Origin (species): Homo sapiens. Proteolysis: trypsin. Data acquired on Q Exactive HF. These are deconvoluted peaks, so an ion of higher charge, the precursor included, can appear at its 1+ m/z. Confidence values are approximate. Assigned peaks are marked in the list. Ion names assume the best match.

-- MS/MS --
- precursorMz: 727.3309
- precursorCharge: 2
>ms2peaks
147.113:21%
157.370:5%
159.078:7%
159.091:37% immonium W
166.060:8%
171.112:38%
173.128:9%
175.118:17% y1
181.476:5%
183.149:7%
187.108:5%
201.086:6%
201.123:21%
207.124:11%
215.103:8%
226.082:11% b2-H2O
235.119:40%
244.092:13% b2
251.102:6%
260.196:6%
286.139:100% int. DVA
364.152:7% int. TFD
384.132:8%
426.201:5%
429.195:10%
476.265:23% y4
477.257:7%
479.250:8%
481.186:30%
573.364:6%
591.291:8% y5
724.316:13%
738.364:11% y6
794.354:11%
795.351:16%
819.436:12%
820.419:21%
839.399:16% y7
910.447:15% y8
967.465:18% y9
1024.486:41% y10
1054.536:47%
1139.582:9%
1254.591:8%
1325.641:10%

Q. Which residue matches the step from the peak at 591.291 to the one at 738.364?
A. Spacing 147.073 -> phenylalanine (F), residue mass 147.068.

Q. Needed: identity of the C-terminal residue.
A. The residue is arginine (R).

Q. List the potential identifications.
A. ENWGGATFDVAMR
Confidence in the match: firm, 99%
Next best: nothing close

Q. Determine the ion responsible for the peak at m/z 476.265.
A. The ion y4 gives the peak at m/z 476.265; it corresponds to the last 4 residues (VAMR), charge 1+.

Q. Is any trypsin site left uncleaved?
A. None were missed.